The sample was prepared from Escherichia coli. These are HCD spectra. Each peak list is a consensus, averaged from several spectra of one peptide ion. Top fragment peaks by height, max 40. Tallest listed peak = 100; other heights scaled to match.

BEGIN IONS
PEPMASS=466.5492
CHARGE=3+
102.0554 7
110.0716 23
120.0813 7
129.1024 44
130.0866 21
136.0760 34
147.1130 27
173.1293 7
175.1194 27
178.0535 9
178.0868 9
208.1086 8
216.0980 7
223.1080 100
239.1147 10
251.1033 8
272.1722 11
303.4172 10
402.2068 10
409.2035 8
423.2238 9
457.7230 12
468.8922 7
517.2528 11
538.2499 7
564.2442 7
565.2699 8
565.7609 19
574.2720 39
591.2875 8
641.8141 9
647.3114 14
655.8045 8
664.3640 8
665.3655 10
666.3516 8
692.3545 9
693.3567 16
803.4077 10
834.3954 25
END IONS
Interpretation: SYNTEHKDFEK
Assignment confidence: 99%
Other possibilities: none
Molecular formula: C61H88N16O22 | Theoretical neutral mass: 1396.6259 Da | Bonds covered: 8 of 10 | Residues whose order the peaks leave open: T4-E5, F9-E10
Peaks accounted for: 223.1080 a2, 129.1024 y1-H2O, 574.2720 y9^2, 136.0760 immonium Y, 147.1130 y1, 110.0716 immonium H, 130.0866 y1-NH3, 565.7609 y9-NH3^2, 457.7230 y7-H2O^2, 517.2528 y8^2, 803.4077 y6, 402.2068 y6^2, 423.2238 y3, 565.2699 y9-H2O^2, 251.1033 b2, 666.3516 y5, 655.8045 y10^2, 216.0980 internal NT, 102.0554 immonium E, 120.0813 immonium F, 538.2499 y4